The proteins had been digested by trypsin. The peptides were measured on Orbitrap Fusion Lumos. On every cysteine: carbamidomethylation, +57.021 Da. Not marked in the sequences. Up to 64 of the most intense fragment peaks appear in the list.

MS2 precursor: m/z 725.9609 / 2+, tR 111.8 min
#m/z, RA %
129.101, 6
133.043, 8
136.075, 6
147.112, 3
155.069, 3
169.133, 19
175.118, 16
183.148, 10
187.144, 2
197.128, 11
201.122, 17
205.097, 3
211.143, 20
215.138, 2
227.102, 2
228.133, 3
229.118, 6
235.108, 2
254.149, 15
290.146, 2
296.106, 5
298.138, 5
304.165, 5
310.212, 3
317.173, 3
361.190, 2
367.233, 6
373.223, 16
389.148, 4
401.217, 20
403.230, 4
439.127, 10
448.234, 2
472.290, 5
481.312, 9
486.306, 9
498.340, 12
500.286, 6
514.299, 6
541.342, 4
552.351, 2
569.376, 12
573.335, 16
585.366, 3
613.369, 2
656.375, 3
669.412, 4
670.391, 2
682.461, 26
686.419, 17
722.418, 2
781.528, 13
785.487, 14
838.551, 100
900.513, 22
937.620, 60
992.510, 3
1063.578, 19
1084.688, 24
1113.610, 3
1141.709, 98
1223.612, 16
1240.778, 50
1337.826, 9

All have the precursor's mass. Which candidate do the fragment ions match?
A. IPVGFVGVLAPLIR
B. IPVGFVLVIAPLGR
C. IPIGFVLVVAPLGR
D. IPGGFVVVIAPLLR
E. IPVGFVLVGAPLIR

The answer is A. Matched b and y ions per candidate: 18 for A, 13 for B, 5 for C, 10 for D and 15 for E.

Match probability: 99%
Assigned peaks: 175.12 (y1), 498.34 (y4), 569.38 (y5), 682.46 (y6), 781.53 (y7), 838.55 (y8), 937.62 (y9), 1084.69 (y10), 1141.71 (y11), 1240.78 (y12), 1337.83 (y13), 669.41 (y13^2), 211.14 (b2), 310.21 (b3), 367.23 (b4), 514.30 (b5), 613.37 (b6), 670.39 (b7), 481.31 (y4-NH3), 552.35 (y5-NH3), 183.15 (a2), 486.31 (a5), 169.13 (int. PV-CO), 197.13 (int. PV), 205.10 (int. GF), 254.15 (int. PVG), 304.17 (int. VGF), 401.22 (int. PVGF), 500.29 (int. PVGFV)
Another precursor seems to contribute: DICYDVLGLLDR [z=2] - 229.12 (b2), 290.15 (y2), 389.15 (b3), 403.23 (y3), 573.34 (y5), 686.42 (y6), 785.49 (y7), 900.51 (y8), 1063.58 (y9), 1223.61 (y10)